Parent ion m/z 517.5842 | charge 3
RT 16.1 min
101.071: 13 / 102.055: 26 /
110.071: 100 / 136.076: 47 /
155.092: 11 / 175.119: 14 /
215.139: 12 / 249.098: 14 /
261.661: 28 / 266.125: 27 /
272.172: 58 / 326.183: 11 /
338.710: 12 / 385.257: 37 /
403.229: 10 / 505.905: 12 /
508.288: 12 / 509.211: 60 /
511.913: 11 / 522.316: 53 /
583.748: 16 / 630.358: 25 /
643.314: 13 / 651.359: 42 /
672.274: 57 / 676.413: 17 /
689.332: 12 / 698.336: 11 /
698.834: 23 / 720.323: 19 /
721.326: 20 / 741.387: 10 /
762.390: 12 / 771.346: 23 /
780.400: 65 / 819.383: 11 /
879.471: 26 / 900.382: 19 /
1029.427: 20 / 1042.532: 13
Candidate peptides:
1. HQNEYVEEHIPR - confident, 99%
Formula: C67H99N21O22; Theoretical neutral mass: 1549.7274 Da; Precursor error: +2.2 ppm; Intensity explained: 82%; Cleavages seen: 9 of 11; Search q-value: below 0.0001; Protein's organism: Cellulophaga lytica; Observed mass: 1549.731 Da; Stretches of unproven order: H1-Q2, N3-E4
Fragment ions: {"175.119": "y1", "272.172": "y2", "385.257": "y3", "522.316": "y4", "261.661": "y4^2+", "651.359": "y5", "326.183": "y5^2+", "780.400": "y6", "879.471": "y7", "1042.532": "y8", "643.314": "y10^2+", "266.125": "b2", "509.211": "b4", "672.274": "b5", "771.346": "b6", "900.382": "b7", "1029.427": "b8", "583.748": "b9^2+", "762.390": "y6-18", "698.336": "y11-18^2+", "698.834": "y11-17^2+", "249.098": "b2-17", "511.913": "p-17^3+", "101.071": "immonium Q", "102.055": "immonium E", "110.071": "immonium H", "136.076": "immonium Y"}

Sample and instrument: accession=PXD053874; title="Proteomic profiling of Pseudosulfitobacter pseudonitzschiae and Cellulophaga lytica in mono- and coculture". The study covers Cellulophaga lytica and Pseudosulfitobacter pseudonitzschiae. Sample details: material: cells from agar colonies; medium: RMAR agar (1.2% agar). Digest: trypsin. Which instrument and fragmentation? Orbitrap Exploris 480 and HCD.